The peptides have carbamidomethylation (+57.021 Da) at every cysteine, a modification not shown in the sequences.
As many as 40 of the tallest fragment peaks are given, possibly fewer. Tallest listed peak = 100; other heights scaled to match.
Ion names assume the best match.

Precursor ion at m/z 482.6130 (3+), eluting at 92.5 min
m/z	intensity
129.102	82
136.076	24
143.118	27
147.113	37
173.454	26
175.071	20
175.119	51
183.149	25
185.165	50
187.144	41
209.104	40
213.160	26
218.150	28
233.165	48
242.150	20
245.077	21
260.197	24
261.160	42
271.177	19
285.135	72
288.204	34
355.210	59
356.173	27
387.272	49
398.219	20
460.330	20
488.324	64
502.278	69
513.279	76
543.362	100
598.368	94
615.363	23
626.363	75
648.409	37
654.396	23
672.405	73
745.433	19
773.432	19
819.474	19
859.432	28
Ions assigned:
147.113 y1 +K
218.150 y2 +A
355.210 y3 +H
502.278 y4 +F
615.363 y5 +I
859.432 y7 +DE
488.324 b4
129.102 y1-H2O
460.330 a4
Hits: {"KFLVVDEIFHAK": "very likely, 90%"}
Modified residues: none | Calculated monoisotopic mass: 1444.8078 Da | Bond coverage: 7 of 11 | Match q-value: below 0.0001 | Organism: Fusobacterium nucleatum
Looks chimeric with: ERVQLFEGVVIR, charge 3, m/z 482.28; its peaks: y1 175.119, y2 288.204, y3 387.272, b4 513.279, y5 543.362, b5 626.363, y6 672.405, b6 773.432, y7 819.474

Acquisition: Sample from Fusobacterium nucleatum subsp. nucleatum ATCC 23726. The sample: strain: ATCC 23726; material: cells; genome: NZ_CP028109.1. Proteins were proteolysed with trypsin. Instrument used: Orbitrap Fusion. Fragmentation used: HCD.